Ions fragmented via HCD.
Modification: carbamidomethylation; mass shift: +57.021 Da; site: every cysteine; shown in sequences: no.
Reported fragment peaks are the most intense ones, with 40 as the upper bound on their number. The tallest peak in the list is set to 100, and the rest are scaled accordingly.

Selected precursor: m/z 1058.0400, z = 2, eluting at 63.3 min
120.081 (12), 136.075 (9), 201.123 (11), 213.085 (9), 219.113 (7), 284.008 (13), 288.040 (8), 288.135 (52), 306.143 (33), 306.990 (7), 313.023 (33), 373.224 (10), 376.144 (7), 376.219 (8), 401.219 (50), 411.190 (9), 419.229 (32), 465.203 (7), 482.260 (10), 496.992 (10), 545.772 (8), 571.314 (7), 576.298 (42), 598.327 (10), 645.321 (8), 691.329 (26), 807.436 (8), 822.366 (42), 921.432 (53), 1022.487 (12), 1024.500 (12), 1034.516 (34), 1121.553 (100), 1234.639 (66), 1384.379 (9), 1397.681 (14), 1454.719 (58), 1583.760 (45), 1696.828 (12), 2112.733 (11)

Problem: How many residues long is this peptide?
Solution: The peptide has 19 residues.

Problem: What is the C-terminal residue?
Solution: Lysine [K].

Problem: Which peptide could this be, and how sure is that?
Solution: AFSLIEGYISIVMDAETQK, 0.99

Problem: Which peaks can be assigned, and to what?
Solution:
m/z 376.219: y3
m/z 576.298: y5
m/z 691.329: y6
m/z 822.366: y7
m/z 921.432: y8
m/z 1034.516: y9
m/z 1121.553: y10
m/z 1234.639: y11
m/z 1454.719: y13
m/z 1583.760: y14
m/z 1696.828: y15
m/z 219.113: b2
m/z 306.143: b3
m/z 419.229: b4
m/z 288.135: b3-H2O
m/z 401.219: b4-H2O
m/z 201.123: SL internal
m/z 120.081: immonium F
m/z 136.075: immonium Y

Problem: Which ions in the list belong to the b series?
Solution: b2, b3 and b4.

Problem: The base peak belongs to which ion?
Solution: m/z 1121.553 is due to y10, that is, the last 10 residues (SIVMDAETQK), charge 1+.